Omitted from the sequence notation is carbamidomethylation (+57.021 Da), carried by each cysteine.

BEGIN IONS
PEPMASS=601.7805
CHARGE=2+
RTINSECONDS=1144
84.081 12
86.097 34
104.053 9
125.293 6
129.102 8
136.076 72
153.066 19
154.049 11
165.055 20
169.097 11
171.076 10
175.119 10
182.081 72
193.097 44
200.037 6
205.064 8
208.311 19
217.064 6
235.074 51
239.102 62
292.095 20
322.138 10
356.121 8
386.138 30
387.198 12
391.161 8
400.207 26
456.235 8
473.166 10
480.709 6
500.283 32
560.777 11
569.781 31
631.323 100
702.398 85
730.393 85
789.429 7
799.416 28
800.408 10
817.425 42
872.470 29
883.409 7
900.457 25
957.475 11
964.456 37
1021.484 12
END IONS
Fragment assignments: y1+ +Y (182.081); y2+ +G (239.102); y3+ +M(+15.99) (386.138); y4+ +S (473.166); b3+ +RTE (387.198); b4+ +L (500.283); b5+ +M (631.323); b6+ +V (730.393); b7+ +S (817.425); b8+ +M(+15.99) (964.456); b9+ +G (1021.484); y3-CH4SO+ (322.138); b7-H2O+ (799.416); b7-H2O++ (400.207); b8-CH4SO+ (900.457); b9-CH4SO+ (957.475); a6+ (702.398); a7+ (789.429); parent-CH4SO++ (569.781); int M(+15.99)G (205.064); int SM(+15.99)-H2O (217.064); int SM(+15.99) (235.074); int SM(+15.99)G (292.095); int VSM(+15.99)G (391.161); imm(L/I) (86.097); imm(M) (104.053); imm(Y) (136.076)
First choice: RTELMVSM(+15.99)GY
Reliability: near certain, 99%
Other possibilities: none close
Modified residues: oxidation on M8 | Elemental formula: C50H83N13O17S2 | Matched intensity: 78% | Backbone bonds with an ion: 7 of 9 | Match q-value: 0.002 | Protein match: Serine/threonine-protein kinase MARK2 (MARK2, Q7KZI7) | Location: 328-337 | Taxon: Homo sapiens | Specificity: one end was not made by the enzyme | Order not fixed by the main ion series: R1-E3

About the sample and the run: The analysed material came from Homo sapiens. Recorded for this sample: strain: 293A; material: immunopurified MARK2 gel band from transfected cells; genotype: MARK2-K82R (kinase inactive) overexpression. The protein sample was treated with trypsin for digestion. Instrument used: Q Exactive HF. Fragmentation used: HCD.